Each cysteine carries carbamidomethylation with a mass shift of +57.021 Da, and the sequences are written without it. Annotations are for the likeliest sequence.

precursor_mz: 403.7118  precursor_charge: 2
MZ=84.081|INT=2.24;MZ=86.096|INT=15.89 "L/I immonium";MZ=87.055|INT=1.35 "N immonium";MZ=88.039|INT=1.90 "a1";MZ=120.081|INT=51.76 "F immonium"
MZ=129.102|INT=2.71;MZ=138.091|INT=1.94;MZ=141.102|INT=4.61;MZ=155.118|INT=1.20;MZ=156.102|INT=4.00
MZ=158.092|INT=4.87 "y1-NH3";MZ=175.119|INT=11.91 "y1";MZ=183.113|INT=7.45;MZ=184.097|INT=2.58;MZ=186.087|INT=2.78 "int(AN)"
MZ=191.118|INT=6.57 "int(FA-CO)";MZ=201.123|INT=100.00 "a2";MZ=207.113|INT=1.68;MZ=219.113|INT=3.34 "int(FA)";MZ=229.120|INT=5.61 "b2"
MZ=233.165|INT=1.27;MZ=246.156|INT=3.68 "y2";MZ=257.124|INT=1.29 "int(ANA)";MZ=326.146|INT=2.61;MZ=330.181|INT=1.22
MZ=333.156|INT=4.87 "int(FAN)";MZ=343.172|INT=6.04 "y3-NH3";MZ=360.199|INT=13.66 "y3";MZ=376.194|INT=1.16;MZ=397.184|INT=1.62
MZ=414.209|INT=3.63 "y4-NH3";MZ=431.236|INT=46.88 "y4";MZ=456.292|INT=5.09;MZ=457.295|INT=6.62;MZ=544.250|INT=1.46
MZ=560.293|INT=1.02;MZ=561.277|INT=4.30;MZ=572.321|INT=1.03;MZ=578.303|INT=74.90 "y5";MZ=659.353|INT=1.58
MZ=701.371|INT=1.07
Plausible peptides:
* DLFANAR	secure, 99%
Modifications: none | Intensity explained: 86% | Cleavages seen: 5 of 6 | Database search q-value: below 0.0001 | Protein: Inactive ATP-dependent zinc metalloprotease FTSHI 4 (KIW84_051984, A0A9D4WMH4) | Organism: Pisum sativum | Precursor neutral mass: 805.409 Da | Stretches of unproven order: D1-L2

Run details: organism=Lathyrus oleraceus. Sample conditions: material: chloroplast membrane fraction; extract: sucrose gradient membrane fraction, in-gel tryptic digest. The enzyme used for digestion was trypsin. The experiment used Orbitrap Eclipse as its mass spectrometer.